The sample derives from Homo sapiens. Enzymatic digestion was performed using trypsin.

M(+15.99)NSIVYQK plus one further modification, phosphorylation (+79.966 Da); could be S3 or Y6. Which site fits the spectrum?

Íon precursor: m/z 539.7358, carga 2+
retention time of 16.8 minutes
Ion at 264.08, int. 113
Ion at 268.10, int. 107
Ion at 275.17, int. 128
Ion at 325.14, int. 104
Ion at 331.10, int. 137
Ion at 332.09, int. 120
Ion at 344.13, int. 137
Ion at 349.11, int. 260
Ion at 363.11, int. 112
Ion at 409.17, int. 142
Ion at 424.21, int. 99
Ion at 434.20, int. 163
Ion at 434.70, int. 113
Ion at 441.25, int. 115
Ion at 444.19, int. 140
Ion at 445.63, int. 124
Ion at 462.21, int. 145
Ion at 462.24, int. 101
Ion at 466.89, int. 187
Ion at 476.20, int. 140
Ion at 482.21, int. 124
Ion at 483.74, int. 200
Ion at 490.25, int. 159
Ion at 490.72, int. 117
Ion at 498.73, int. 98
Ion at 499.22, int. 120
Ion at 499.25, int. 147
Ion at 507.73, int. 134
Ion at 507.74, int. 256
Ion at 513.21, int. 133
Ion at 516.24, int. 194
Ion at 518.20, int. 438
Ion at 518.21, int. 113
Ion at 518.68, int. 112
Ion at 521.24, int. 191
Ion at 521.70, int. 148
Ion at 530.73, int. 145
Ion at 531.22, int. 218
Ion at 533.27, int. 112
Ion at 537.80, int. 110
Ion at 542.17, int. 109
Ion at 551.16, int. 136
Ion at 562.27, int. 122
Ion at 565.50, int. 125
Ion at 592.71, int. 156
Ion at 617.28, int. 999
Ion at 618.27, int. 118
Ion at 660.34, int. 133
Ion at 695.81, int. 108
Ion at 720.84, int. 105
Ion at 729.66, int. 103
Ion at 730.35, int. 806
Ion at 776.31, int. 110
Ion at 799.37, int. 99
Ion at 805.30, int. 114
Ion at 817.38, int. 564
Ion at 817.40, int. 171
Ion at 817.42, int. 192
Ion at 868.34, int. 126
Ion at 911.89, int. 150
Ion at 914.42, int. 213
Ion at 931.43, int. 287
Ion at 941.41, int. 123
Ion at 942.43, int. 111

Site: Y6. Peptide: M(+15.99)NSIVY(+79.97)QK. The ions y3 at 518.20, y4 at 617.28 and y5 at 730.35 fit Y6 and not S3.

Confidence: 99%
Peak assignments: y4 at 617.28; y5 at 730.35; y6 at 817.38; y3 at 518.20; y7 at 931.43; b3 at 349.11; parent-NH3^2 at 531.22; y7-NH3 at 914.42; parent-H2O^2 at 530.73; b4 at 462.21; b4-H2O at 444.19; b3-H2O at 331.10; parent-CH4SO^2 at 507.73; y2 at 275.17; b3-NH3 at 332.09; y6-H2O at 799.37